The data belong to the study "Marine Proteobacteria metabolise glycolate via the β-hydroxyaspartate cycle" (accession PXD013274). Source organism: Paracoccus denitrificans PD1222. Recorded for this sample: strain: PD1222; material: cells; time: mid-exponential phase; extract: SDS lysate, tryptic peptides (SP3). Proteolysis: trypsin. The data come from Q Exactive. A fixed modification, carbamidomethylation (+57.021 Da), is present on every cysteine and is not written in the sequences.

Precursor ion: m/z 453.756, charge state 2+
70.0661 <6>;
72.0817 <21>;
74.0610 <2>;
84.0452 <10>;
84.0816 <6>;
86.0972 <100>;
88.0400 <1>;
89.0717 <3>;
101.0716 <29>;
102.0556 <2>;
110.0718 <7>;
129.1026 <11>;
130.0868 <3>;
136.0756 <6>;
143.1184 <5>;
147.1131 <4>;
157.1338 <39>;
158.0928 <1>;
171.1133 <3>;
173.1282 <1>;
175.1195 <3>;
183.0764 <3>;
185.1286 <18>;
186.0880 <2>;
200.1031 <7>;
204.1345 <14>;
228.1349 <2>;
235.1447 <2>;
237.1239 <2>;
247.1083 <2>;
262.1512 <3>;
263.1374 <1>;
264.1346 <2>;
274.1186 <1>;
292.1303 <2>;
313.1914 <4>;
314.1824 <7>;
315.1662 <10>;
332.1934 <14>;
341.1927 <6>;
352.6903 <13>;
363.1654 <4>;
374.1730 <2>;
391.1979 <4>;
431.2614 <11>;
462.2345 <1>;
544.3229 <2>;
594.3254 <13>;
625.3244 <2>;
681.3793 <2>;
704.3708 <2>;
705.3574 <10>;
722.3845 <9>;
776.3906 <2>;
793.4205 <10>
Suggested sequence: LAQYVQGK (prob. 99%)
PTMs: none; Calculated monoisotopic mass: 905.4971 Da; Share of listed intensity explained: 83%; Backbone bonds with an ion: 7 of 7; Protein match: Phosphonate metabolism protein PhnM (Pden_4421, A1BAE1); Position in protein: 184-191; Protein's organism: Paracoccus denitrificans; Residues whose order the peaks leave open: none
Identified fragments: 86.0972 -> Imm-L/I | 157.1338 -> a2 | 101.0716 -> Imm-Q | 72.0817 -> Imm-V | 185.1286 -> b2 | 204.1345 -> y2 | 332.1934 -> y3 | 594.3254 -> y5 | 129.1026 -> y1-18 | 431.2614 -> y4 | 705.3574 -> y6-17 | 315.1662 -> y3-17 | 793.4205 -> y7 | 84.0452 -> Imm-Q-17 | 722.3845 -> y6 | 314.1824 -> y3-18 | 200.1031 -> int. AQ | 84.0816 -> Imm-K-17 | 136.0756 -> Imm-Y | 313.1914 -> b3 | 391.1979 -> int. QYV | 147.1131 -> y1 | 363.1654 -> int. AQY | 130.0868 -> y1-17 | 228.1349 -> int. VQ | 292.1303 -> int. QY | 235.1447 -> int. YV-28 | 264.1346 -> int. QY-28 | 776.3906 -> y7-17 | 186.0880 -> int. QG | 263.1374 -> int. YV | 462.2345 -> int. AQYV | 158.0928 -> int. QG-28